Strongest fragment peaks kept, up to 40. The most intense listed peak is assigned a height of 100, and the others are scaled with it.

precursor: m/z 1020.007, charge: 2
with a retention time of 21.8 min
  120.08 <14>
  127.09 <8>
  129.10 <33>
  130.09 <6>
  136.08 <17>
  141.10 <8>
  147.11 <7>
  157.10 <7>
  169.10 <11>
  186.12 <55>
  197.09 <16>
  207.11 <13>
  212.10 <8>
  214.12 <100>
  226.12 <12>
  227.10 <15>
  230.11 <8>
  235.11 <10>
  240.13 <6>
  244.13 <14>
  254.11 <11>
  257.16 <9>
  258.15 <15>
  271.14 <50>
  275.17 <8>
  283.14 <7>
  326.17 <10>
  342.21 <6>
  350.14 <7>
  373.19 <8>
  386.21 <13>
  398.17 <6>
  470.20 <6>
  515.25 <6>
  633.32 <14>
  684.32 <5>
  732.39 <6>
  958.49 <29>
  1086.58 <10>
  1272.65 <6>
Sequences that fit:
1. NVGVSFYADKPEVTQEQK	almost certain, 99%
Modifications: none | Chemical formula: C90H139N23O31 | Intensity explained: 88%
Peak annotations: 214.12 = b2, 186.12 = a2, 271.14 = b3, 129.10 = y1-H2O, 958.49 = y8, 136.08 = Imm-Y, 197.09 = b2-NH3, 258.15 = y2-NH3, 227.10 = internal-PE, 244.13 = internal-DK, 633.32 = y5, 120.08 = Imm-F, 207.11 = internal-SF-CO, 386.21 = y3-H2O, 254.11 = b3-NH3, 326.17 = internal-PEV, 235.11 = internal-SF, 1086.58 = y9, 257.16 = y2-H2O, 275.17 = y2, 230.11 = internal-TQ, 212.10 = internal-TQ-H2O, 147.11 = y1, 157.10 = internal-VG, 350.14 = internal-YAD, 732.39 = y6, 398.17 = internal-SFY, 1272.65 = y11, 515.25 = y4-NH3, 130.09 = y1-NH3, 684.32 = internal-PEVTQE

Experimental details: The protein sample was treated with trypsin for digestion. Instrument: Q Exactive; fragmentation: HCD.